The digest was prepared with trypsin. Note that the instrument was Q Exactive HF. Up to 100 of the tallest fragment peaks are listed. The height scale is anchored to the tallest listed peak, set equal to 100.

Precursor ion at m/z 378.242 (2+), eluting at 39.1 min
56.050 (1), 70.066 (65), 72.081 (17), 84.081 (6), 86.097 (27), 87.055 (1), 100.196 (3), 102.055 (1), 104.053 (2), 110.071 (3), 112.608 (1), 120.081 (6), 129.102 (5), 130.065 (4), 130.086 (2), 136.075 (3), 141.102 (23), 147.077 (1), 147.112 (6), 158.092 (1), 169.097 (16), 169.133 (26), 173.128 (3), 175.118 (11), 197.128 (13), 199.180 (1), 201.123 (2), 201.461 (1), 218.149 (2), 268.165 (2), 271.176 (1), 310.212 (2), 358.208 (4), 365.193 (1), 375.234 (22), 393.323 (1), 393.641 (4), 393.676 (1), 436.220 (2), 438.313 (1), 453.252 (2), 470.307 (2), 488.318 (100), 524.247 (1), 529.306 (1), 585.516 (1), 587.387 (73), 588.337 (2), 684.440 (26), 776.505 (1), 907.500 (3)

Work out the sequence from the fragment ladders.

A precursor at m/z 378.242 with charge 2+ means a neutral mass of 754.469 Da.

y ions read from the C-terminal end; the starting point is water plus a proton (19.018):
y1 175.118: +156.100 = R
y3 375.234: +200.116 = perhaps L/I + S, or T + V (order unknown)
y4 488.318: +113.084 = L/I
y5 587.387: +99.069 = V
y6 684.440: +97.053 = P
From the end of the y ladder to the whole peptide (MH+): 71.04 = A

From a start of one proton (1.007), the b ions read from the N-terminal end:
b2 169.097: +168.090 = perhaps A + P (order unknown)
b3 268.165: +99.068 = V

From these steps alone: APVL[200.116 Da]R. L stands for leucine or isoleucine, which have the same mass.

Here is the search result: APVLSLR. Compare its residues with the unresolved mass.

SL weighs 200.116, for the gap of 200.116.
The peptide's calculated mass is 754.470 Da.

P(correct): 99%
Assignments: 70.066 -> immonium P; 72.081 -> immonium V; 86.097 -> immonium L/I; 141.102 -> a2; 158.092 -> y1-NH3; 169.097 -> b2; 169.133 -> int PV-CO; 173.128 -> int LS-CO; 175.118 -> y1; 197.128 -> int PV; 201.123 -> int LS; 268.165 -> b3; 271.176 -> y2-NH3; 310.212 -> int PVL; 358.208 -> y3-NH3; 375.234 -> y3; 470.307 -> y4-H2O; 488.318 -> y4; 587.387 -> y5; 684.440 -> y6